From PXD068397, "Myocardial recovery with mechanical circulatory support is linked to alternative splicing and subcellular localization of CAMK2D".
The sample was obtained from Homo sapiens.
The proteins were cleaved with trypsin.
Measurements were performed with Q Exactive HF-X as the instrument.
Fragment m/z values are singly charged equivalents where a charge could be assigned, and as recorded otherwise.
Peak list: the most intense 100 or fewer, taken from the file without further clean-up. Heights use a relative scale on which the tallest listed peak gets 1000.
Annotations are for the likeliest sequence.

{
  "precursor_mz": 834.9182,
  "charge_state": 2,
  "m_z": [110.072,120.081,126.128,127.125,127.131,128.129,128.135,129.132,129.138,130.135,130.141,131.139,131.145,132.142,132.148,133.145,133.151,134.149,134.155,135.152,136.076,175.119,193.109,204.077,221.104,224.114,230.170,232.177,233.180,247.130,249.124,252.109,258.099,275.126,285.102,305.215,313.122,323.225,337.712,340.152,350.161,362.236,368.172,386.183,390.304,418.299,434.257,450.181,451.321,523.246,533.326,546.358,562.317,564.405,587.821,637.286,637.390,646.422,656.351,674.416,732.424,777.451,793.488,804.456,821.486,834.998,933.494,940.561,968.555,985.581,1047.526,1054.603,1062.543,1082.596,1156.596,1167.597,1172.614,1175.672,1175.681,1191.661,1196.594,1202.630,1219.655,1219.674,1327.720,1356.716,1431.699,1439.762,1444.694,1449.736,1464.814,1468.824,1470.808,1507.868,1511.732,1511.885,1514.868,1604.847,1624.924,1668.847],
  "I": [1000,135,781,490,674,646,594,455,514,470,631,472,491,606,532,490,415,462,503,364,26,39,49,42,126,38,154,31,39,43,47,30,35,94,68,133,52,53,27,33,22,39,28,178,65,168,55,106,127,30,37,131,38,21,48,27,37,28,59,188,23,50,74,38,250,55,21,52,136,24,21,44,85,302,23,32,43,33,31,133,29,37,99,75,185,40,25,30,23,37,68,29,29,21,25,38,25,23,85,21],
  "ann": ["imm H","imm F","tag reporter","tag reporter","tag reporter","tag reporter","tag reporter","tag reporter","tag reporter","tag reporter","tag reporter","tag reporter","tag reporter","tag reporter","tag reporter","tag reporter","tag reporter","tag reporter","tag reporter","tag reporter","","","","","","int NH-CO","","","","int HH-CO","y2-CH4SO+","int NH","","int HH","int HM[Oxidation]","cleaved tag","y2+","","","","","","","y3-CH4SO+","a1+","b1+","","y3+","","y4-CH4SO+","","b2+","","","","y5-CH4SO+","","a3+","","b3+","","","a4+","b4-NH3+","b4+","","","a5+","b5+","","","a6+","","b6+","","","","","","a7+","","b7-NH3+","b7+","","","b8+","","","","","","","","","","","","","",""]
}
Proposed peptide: [TMTpro]-LQQFFNHHM[Oxidation]F
Confidence: very high, 99%
Competing matches: -
Mods: a TMTpro tag on the N-terminus and oxidation on M9; Mass error: +0.9 ppm; Intensity explained: 85%; Cleavages seen: 8 of 9; Stretches of unproven order: M9-F10